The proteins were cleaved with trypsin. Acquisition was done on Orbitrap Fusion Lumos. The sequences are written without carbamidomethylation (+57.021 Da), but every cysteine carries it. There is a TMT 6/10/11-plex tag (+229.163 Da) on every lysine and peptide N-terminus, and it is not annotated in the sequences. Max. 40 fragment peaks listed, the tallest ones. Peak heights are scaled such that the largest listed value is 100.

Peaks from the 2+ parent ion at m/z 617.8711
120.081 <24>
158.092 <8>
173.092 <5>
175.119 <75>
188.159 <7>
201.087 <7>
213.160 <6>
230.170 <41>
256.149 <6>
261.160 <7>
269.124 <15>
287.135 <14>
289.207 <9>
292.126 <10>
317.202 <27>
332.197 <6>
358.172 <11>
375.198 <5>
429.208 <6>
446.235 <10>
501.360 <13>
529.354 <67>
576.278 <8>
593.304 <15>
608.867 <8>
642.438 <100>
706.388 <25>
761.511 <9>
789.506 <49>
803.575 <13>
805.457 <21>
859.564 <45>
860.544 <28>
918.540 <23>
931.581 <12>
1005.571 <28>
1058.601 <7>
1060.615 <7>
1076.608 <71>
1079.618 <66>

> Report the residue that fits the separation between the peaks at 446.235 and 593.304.
The spacing of 147.069 matches phenylalanine (F), whose residue mass is 147.068.

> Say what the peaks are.
175.119 y1
375.198 y3
446.235 y4
593.304 y5
706.388 y6
805.457 y7
918.540 y8
317.202 b1
529.354 b3
642.438 b4
789.506 b5
860.544 b6
931.581 b7
1060.615 b8
158.092 y1-NH3
287.135 y2-NH3
358.172 y3-NH3
429.208 y4-NH3
576.278 y5-NH3
289.207 a1
501.360 a3
761.511 a5
608.867 precursor-H2O++
173.092 AE-CO internal
201.087 AE internal
213.160 LV internal
261.160 LF internal
332.197 LFA internal
120.081 F immonium
230.170 whole tag

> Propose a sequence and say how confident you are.
SLVLFAAER
Confidence: 99%